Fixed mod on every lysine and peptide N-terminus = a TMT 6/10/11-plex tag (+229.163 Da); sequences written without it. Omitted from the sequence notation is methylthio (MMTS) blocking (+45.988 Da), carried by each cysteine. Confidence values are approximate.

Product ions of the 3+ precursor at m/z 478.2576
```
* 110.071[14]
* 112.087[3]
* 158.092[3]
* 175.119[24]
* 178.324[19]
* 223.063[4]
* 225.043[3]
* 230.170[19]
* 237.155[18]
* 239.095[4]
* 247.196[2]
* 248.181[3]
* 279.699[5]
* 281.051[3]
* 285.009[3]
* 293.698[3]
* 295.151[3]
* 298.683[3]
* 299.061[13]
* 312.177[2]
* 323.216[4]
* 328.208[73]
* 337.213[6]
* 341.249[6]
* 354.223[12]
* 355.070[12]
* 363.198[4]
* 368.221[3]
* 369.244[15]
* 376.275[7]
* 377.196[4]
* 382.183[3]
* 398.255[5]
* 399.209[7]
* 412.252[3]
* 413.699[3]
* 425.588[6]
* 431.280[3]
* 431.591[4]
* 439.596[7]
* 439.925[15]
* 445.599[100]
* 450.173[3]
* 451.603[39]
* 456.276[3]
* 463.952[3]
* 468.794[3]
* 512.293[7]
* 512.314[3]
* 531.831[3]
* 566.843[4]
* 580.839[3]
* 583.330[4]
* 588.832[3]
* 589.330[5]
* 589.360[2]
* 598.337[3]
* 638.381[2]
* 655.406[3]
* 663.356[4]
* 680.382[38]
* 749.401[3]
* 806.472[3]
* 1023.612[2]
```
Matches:
- SRLS(+79.97)PALSHR | 99%
Mods: phosphorylation on S4
Elemental formula: C55[13C]4H103N19[15N]O19P
Error: -2.8 ppm
Share of listed intensity explained: 59%
Bonds covered: 8 of 9
Neutral mass: 1431.751 Da
Residues the ladder does not order: S1-R2
Fragment ions:
immonium H	110.071
immonium R-NH3	112.087
y1-NH3	158.092
y1	175.119
whole tag	230.170
b2 2+	237.155
b3 2+	293.698
y2-NH3	295.151
y2	312.177
b4-H3PO4 2+	328.208
b4 2+	377.196
y3-NH3	382.183
y3	399.209
b6-H3PO4 2+	412.252
p-H3PO4 3+	445.599
b2-NH3	456.276
b7-H3PO4 2+	468.794
y4	512.293
b8-H3PO4 2+	512.314
b9-H3PO4 2+	580.839
y5	583.330
b4-H3PO4	655.406
y6-NH3	663.356
y6	680.382
y7-H3PO4	749.401
b8-H3PO4	1023.612

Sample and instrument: The analysed material came from Mus musculus. Experimental condition: strain: C57BL/6J; material: quadriceps muscle; extract: TiO2 phosphopeptide enrichment (acetyl-lysine flow-through); sex: female; mixed groups: young, aged, aged + Corylin, pooled reference. Proteolysis: trypsin. Source instrument: Orbitrap Fusion Lumos.